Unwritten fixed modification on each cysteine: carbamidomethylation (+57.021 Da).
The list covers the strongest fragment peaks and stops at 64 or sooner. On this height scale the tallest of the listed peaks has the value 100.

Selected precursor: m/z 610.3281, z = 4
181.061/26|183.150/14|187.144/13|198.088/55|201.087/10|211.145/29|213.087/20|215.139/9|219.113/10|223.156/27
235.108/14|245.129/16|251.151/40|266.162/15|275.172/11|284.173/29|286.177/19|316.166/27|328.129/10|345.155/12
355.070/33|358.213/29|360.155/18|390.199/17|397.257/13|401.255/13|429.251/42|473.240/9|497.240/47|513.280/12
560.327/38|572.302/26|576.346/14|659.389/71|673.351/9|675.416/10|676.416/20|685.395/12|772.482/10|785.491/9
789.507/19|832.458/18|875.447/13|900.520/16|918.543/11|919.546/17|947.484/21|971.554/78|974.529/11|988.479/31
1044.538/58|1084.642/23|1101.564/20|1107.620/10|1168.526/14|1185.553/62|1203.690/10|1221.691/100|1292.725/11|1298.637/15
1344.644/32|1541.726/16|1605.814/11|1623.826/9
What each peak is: 284.173 (y2), 397.257 (y3), 560.327 (y4), 659.389 (y5), 772.482 (y6), 974.529 (y8), 215.139 (b2), 1107.620 (b10), 266.162 (y2-H2O), 187.144 (a2)
Shortlist:
1) LTK(+43.01)ETIHLGALDEDSIVYIHK (35%)
Neutral mass: 2437.283 Da

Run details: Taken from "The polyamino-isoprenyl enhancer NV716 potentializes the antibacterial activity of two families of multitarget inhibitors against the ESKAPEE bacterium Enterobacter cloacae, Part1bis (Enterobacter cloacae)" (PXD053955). The analysed material came from Enterobacter cloacae. Recorded for this sample: strain: ATCC 23355; material: cell lysate; extract: streptavidin enrichment of click-labelled proteins. Proteolytic enzyme: trypsin. Data acquired on Q Exactive Plus. Note that fragments of known charge are reported as if singly charged.